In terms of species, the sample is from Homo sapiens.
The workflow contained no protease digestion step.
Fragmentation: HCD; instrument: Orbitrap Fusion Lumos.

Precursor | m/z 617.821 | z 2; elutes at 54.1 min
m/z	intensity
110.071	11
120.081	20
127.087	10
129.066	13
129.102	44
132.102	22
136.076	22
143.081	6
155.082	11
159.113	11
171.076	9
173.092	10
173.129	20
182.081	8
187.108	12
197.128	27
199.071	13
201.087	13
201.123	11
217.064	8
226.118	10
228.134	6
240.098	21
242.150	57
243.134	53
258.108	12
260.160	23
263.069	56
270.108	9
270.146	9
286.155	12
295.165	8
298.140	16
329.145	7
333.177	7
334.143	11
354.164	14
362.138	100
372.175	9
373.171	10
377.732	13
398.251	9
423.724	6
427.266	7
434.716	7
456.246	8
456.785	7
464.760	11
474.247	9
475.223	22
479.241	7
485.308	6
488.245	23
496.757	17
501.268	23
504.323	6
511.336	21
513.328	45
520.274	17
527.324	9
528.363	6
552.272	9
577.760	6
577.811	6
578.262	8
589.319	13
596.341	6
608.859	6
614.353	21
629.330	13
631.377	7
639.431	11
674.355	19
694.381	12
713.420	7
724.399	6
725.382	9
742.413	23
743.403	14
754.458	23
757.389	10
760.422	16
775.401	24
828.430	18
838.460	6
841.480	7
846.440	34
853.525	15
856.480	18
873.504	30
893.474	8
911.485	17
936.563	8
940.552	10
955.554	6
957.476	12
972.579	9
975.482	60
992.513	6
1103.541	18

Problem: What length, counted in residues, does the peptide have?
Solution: Peptide length = 11 residues.

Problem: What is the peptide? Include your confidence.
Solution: M(ox)DVLKATAEQI - 99%

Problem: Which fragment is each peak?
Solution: {"132.102": "y1 +I", "260.160": "y2 +Q", "760.422": "y7", "873.504": "y8 +L", "972.579": "y9 +V", "263.069": "b2 +M(ox)D", "362.138": "b3 +V", "475.223": "b4 +L", "674.355": "b6 +KA", "775.401": "b7 +T", "846.440": "b8 +A", "423.724": "b8++", "975.482": "b9 +E", "488.245": "b9++", "1103.541": "b10 +Q", "552.272": "b10++", "242.150": "y2-H2O", "243.134": "y2-NH3", "372.175": "y3-NH3", "742.413": "y7-H2O", "856.480": "y8-NH3", "955.554": "y9-NH3", "199.071": "b2-CH4SO", "298.140": "b3-CH4SO", "757.389": "b7-H2O", "828.430": "b8-H2O", "911.485": "b9-CH4SO", "957.476": "b9-H2O", "479.241": "b9-H2O++", "334.143": "a3", "155.082": "int. AT-H2O", "173.092": "int. AT", "201.087": "int. AE", "240.098": "int. EQ-H2O", "258.108": "int. EQ", "329.145": "int. AEQ", "373.171": "int. ATAE"}

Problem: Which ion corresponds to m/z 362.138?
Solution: It is b3 at m/z 362.138: the first 3 residues (MDV), charge 1+.

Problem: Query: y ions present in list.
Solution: y1, y2, y7, y8 and y9.

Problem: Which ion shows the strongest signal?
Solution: m/z 362.138: b3, the first 3 residues (MDV), charge 1+.

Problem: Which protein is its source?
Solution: 2,4-dienoyl-CoA reductase [(3E)-enoyl-CoA-producing], mitochondrial (DECR1, Q16698), residues 93 to 103.